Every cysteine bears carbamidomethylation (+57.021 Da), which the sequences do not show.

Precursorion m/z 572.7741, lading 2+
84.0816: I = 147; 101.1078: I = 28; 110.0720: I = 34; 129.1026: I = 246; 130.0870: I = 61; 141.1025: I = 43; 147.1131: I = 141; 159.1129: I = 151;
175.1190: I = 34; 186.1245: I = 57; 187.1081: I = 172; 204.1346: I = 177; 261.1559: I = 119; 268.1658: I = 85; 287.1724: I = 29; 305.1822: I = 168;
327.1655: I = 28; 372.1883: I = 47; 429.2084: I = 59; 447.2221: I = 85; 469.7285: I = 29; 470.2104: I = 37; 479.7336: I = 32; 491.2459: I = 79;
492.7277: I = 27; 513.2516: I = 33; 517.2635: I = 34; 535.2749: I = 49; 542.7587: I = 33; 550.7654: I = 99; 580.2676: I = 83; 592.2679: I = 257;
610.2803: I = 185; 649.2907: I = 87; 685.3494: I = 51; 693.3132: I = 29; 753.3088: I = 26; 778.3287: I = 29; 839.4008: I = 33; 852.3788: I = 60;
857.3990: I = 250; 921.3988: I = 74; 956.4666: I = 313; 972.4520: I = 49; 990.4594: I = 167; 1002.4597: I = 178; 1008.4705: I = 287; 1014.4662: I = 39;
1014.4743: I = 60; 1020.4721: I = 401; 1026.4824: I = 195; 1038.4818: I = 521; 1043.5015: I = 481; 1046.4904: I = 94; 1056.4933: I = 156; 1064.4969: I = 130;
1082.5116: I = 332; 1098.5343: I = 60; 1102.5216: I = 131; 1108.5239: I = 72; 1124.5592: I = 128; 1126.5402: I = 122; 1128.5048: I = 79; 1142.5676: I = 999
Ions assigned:
m/z 147.1131: y1
m/z 204.1346: y2
m/z 305.1822: y3
m/z 535.2749: y5
m/z 187.1081: b2
m/z 610.2803: b6
m/z 129.1026: y1-H2O
m/z 130.0870: y1-NH3
m/z 186.1245: y2-H2O
m/z 287.1724: y3-H2O
m/z 517.2635: y5-H2O
m/z 268.1658: b3-H2O
m/z 592.2679: b6-H2O
m/z 693.3132: b7-H2O
m/z 159.1129: a2
m/z 84.0816: imm K-NH3
m/z 101.1078: imm K
Possible sequences:
  VSVGDKTETGK with an aluminium ion in place of three protons (+23.958 Da) (unlocalised) | 90%
Measured neutral mass: 1143.534 Da

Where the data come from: The sample was sourced from Enterobacter cloacae. The sample: strain: ATCC 23355; material: cell lysate; extract: streptavidin enrichment of click-labelled proteins. The digest was prepared with trypsin. Instrument for these spectra: Q Exactive Plus. Where isotope peaks gave a fragment's charge, it was converted to its singly charged m/z.